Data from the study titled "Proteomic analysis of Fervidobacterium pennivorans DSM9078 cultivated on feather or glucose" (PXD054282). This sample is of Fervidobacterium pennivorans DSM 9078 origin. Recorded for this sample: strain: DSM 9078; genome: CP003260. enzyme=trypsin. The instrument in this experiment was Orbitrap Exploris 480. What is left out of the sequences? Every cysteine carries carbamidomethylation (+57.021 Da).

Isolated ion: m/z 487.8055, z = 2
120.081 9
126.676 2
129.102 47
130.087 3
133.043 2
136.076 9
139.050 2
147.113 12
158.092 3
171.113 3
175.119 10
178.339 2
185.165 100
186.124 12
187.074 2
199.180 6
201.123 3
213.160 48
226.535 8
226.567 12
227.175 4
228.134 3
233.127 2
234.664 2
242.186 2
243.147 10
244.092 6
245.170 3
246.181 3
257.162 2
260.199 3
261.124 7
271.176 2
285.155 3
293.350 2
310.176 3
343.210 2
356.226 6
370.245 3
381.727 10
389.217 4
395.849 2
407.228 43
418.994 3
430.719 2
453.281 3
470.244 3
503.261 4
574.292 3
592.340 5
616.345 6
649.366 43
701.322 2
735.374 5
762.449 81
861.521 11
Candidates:
#1 IVIGGKPYK (confidence 0.99)
Mods: none; Error: +0.4 ppm; Matched intensity: 78%; Cleavages seen: 7 of 8; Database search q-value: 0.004; Protein match: L-glutamate gamma-semialdehyde dehydrogenase (Ferpe_1995, H9UEV0); Location: 47-55; Peptide ends: one end was not made by the enzyme
What each peak is: a2 185.165; y7 762.449; b2 213.160; y1-H2O 129.102; y6 649.366; y3 407.228; int. GK 186.124; y1 147.113; y8 861.521; y7++ 381.727; int. GGK 243.147; imm(Y) 136.076; int. PY 261.124; int. IGGK 356.226; y5 592.340; y3-H2O 389.217; y2 310.176; int. IG 171.113; y1-NH3 130.087; int. IGG 228.134; int. PY-CO 233.127